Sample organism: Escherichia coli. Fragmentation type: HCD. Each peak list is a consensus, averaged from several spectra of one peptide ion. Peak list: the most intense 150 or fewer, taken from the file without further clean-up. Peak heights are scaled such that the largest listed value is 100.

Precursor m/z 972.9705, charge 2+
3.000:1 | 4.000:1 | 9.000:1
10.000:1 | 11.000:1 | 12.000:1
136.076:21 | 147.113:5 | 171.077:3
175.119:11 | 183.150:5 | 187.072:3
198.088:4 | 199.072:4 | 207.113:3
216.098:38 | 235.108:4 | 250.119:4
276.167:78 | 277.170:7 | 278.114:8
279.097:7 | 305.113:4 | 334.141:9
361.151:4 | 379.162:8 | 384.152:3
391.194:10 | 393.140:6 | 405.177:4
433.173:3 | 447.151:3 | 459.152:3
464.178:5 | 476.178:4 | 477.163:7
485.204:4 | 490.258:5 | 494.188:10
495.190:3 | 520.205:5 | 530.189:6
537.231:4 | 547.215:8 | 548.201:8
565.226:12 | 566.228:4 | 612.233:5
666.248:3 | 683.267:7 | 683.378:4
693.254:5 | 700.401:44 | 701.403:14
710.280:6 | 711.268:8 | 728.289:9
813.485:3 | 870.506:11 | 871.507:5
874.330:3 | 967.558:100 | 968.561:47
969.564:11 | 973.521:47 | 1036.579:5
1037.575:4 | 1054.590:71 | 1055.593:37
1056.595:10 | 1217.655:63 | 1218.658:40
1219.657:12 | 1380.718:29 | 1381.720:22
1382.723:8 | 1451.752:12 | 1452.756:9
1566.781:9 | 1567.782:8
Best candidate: TNYDAYYSPGLPLVDTR
Estimated probability: 0.99
Modifications: none; Theoretical neutral mass: 1943.9265 Da; Bonds covered: 14 of 16; Order not fixed by the main ion series: T1-N2, P12-L13
Peak labels: 136.076 -> imm. Y; 175.119 -> y1+; 187.072 -> int DA; 198.088 -> b2-H2O+; 199.072 -> b2-NH3+; 207.113 -> int AY-CO; 216.098 -> b2+; 235.108 -> int AY; 250.119 -> int NY-CO; 276.167 -> y2+; 277.170 -> y2+ isotope; 278.114 -> int NY; 279.097 -> int YD; 361.151 -> b3-H2O+; 379.162 -> b3+; 391.194 -> y3+; 393.140 -> int NYD; 405.177 -> int YSPG; 464.178 -> int NYDA; 476.178 -> b4-H2O+; 477.163 -> b4-NH3+; 485.204 -> int AYYS; 490.258 -> y4+; 494.188 -> b4+; 495.190 -> b4+ isotope; 537.231 -> a5+; 547.215 -> b5-H2O+; 548.201 -> b5-NH3+; 565.226 -> b5+; 566.228 -> b5+ isotope; 683.378 -> y6-NH3+; 700.401 -> y6+; 701.403 -> y6+ isotope; 710.280 -> b6-H2O+; 711.268 -> b6-NH3+; 728.289 -> b6+; 813.485 -> y7+; 870.506 -> y8+; 871.507 -> y8+ isotope; 874.330 -> b7-NH3+; 967.558 -> y9+; 968.561 -> y9+ isotope; 969.564 -> y9+ 2nd isotope; 1036.579 -> y10-H2O+; 1037.575 -> y10-H2O+ isotope; 1054.590 -> y10+; 1055.593 -> y10+ isotope; 1056.595 -> y10+ 2nd isotope; 1217.655 -> y11+; 1218.658 -> y11+ isotope; 1219.657 -> y11+ 2nd isotope; 1380.718 -> y12+; 1381.720 -> y12+ isotope; 1382.723 -> y12+ 2nd isotope; 1451.752 -> y13+; 1452.756 -> y13+ isotope; 1566.781 -> y14+; 1567.782 -> y14+ isotope